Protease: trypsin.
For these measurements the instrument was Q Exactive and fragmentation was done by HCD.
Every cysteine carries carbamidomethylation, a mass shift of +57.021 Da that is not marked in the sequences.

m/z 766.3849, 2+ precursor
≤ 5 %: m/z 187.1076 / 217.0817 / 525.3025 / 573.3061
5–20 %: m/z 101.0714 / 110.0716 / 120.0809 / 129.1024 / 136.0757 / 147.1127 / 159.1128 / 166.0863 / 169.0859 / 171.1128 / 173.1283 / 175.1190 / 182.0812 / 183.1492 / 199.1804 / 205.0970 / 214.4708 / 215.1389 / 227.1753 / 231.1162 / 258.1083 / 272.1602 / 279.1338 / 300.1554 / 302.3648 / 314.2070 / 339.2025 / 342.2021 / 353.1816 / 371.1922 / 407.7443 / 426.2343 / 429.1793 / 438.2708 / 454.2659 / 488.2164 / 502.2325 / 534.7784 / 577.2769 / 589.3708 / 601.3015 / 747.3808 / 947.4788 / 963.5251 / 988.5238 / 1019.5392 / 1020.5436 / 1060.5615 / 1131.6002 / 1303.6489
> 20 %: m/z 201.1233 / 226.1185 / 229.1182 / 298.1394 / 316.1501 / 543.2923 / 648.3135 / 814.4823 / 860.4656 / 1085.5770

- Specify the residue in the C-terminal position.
  Arginine (R).

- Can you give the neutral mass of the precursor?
  With 1.00728 as the proton mass, (m/z − 1.00728) × 2 = 1530.755 Da.

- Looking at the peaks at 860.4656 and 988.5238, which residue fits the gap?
  Here the gap is 128.0582, a match for glutamine (Q) with its residue mass of 128.0586.

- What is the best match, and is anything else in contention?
  VESMPQLVACIER
Probability correct: 0.99
Other contenders: none found

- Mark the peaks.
  101.0714 Q immonium, 171.1128 internal VA, 175.1190 y1, 201.1233 a2, 217.0817 internal ES, 226.1185 internal PQ, 229.1182 b2, 298.1394 b3-H2O, 316.1501 b3, 339.2025 internal PQL, 429.1793 b4-H2O, 438.2708 internal PQLV, 534.7784 y9-NH3++, 543.2923 y9++, 577.2769 y4, 648.3135 y5, 747.3808 y6, 860.4656 y7, 988.5238 y8, 1085.5770 y9, 1303.6489 y11